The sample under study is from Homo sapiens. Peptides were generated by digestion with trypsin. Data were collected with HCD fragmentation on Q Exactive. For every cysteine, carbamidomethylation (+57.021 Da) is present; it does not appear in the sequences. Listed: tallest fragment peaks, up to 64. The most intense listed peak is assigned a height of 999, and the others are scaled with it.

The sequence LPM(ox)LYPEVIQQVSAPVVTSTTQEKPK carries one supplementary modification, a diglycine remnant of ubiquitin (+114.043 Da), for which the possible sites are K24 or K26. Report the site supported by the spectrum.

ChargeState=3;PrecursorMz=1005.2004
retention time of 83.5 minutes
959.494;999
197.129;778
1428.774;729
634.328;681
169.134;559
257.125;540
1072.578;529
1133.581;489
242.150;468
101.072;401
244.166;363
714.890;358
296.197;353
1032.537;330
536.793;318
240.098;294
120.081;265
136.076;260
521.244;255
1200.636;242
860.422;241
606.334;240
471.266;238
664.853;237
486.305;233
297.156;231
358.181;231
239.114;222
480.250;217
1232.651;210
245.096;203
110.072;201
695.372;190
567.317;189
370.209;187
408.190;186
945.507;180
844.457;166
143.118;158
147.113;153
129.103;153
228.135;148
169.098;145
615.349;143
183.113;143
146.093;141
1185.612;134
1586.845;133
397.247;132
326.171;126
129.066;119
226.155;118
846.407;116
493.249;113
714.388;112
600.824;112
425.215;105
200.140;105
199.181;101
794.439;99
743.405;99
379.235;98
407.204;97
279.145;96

site: K24 | peptide: LPM(ox)LYPEVIQQVSAPVVTSTTQEK(gg)PK. The site that agrees with y1 at 147.113 and y2 at 244.166 is K24 and not K26.

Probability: 0.99
Marked peaks: 147.113 y1; 244.166 y2; 486.305 y3; 615.349 y4; 743.405 y5; 844.457 y6; 945.507 y7; 1032.537 y8; 1133.581 y9; 1232.651 y10; 1428.774 y12; 714.890 y12++; 1586.845 y14; 358.181 b3; 471.266 b4; 634.328 b5; 860.422 b7; 959.494 b8; 1072.578 b9; 1200.636 b10; 129.103 y1-H2O; 226.155 y2-H2O; 606.334 a5; 169.098 internal AP; 169.134 internal PV-CO; 197.129 internal PV; 200.140 internal QV-CO; 228.135 internal QV; 242.150 internal IQ; 245.096 internal PM(ox); 257.125 internal QQ; 296.197 internal PVV; 326.171 internal PEV; 370.209 internal IQQ; 397.247 internal PVVT; 521.244 internal PM(ox)LY; 567.317 internal PEVIQ; 695.372 internal PEVIQQ; 101.072 imm Q; 136.076 imm Y